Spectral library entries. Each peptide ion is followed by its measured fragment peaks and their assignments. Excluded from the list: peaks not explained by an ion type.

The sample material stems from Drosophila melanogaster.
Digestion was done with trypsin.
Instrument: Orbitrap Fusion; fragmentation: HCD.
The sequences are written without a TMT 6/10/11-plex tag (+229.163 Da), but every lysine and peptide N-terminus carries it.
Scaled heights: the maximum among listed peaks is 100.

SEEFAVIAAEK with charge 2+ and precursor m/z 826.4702
* 120.081: 3 [F immonium]
* 230.170: 100 [whole tag]
* 289.207: 6 [a1]
* 317.202: 14 [b1]
* 376.275: 40 [y1]
* 418.250: 9 [a2]
* 446.245: 19 [b2]
* 505.318: 16 [y2]
* 547.292: 12 [a3]
* 575.287: 39 [b3]
* 576.355: 21 [y3]
* 647.392: 33 [y4]
* 694.361: 12 [a4]
* 722.356: 35 [b4]
* 760.477: 25 [y5]
* 765.398: 9 [a5]
* 793.393: 63 [b5]
* 817.466: 5 [precursor-H2O++]
* 859.546: 13 [y6]
* 864.467: 9 [a6]
* 892.461: 53 [b6]
* 930.582: 12 [y7]
* 1005.545: 24 [b7]
* 1076.583: 16 [b8]
* 1077.651: 7 [y8]
* 1147.620: 7 [b9]
* 1206.693: 4 [y9]
* 1276.663: 5 [b10]
Conf.: 99%